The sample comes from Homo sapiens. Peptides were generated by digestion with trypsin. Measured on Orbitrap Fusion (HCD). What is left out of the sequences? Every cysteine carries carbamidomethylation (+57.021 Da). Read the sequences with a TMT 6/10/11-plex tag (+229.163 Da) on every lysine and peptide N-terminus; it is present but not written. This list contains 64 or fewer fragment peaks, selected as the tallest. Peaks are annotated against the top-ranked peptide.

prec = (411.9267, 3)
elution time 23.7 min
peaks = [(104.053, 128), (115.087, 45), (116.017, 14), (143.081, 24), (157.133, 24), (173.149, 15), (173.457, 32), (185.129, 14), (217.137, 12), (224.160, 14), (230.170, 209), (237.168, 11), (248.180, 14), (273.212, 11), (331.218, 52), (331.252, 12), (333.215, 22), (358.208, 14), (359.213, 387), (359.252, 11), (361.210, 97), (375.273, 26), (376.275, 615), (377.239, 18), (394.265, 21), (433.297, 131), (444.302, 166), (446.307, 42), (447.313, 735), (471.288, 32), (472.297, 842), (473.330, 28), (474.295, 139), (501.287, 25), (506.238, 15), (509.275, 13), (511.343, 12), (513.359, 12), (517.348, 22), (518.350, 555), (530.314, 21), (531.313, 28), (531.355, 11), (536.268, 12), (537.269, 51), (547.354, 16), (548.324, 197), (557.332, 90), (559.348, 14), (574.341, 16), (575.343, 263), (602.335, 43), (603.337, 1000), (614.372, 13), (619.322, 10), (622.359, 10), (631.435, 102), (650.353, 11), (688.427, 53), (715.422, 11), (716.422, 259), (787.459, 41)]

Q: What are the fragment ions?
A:
| m/z | ion |
|---|---|
| 104.05 | Imm-M |
| 115.09 | internal-AA-CO |
| 143.08 | internal-AA |
| 157.13 | internal-LA-CO |
| 185.13 | internal-LA |
| 224.16 | y2^2 |
| 230.17 | tag ion |
| 331.22 | a1 |
| 359.21 | b1 |
| 359.25 | y1-NH3 |
| 376.28 | y1 |
| 444.30 | a2 |
| 447.31 | y2 |
| 472.30 | b2 |
| 518.35 | y3 |
| 575.34 | a3 |
| 603.34 | b3 |
| 631.44 | y4 |
| 688.43 | a4 |
| 716.42 | b4 |
| 787.46 | b5 |

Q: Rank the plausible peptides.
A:
1. EIMLAAK - very strong, 99%

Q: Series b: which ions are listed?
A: b1, b2, b3, b4 and b5.

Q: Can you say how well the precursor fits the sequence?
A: Referenced to the computed m/z of 411.9262, the error is +1.2 ppm.